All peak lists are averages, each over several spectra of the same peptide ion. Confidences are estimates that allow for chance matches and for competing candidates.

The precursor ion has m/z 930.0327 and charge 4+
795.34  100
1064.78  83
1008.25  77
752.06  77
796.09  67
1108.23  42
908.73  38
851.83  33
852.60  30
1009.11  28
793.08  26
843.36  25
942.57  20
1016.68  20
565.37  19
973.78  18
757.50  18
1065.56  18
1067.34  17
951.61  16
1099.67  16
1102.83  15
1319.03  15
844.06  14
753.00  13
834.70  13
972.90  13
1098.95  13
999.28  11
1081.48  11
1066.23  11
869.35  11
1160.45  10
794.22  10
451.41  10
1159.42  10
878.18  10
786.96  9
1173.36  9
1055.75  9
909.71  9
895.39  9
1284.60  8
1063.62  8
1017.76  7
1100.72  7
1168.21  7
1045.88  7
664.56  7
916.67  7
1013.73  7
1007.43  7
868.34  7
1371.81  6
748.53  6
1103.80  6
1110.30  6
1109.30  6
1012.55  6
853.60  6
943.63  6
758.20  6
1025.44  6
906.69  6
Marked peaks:
* 451.41 = y1
* 565.37 = y2
* 664.56 = y3
* 906.69 = y5
* 752.06 = y11(2+)
* 795.34 = y12(2+)
* 851.83 = y13(2+)
* 908.73 = y14(2+)
* 972.90 = y15(2+)
* 1016.68 = y16(2+)
* 1067.34 = y17(2+)
* 1102.83 = y18(2+)
* 1319.03 = y19(2+)
* 895.39 = b6
* 1081.48 = b8
* 757.50 = b9(2+)
* 793.08 = b10(2+)
* 951.61 = b13(2+)
* 1008.25 = b14(2+)
* 1064.78 = b15(2+)
* 1108.23 = b16(2+)
* 1063.62 = b8-H2O
* 942.57 = b13-H2O(2+)
* 999.28 = b14-H2O(2+)
* 1055.75 = b15-H2O(2+)
Top hit: (+304.21)-SFGAVESVK(+304.21)ATSEILSPISGEIIEVNK(+304.21)
Confidence: 99%
Elemental formula: C145[13C]21H278N39[15N]3O52
Bond coverage: 14 of 26

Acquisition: The sample was taken from Arabidopsis thaliana. Method used for fragmentation: CID. Fragment m/z values are accurate only to about 0.5.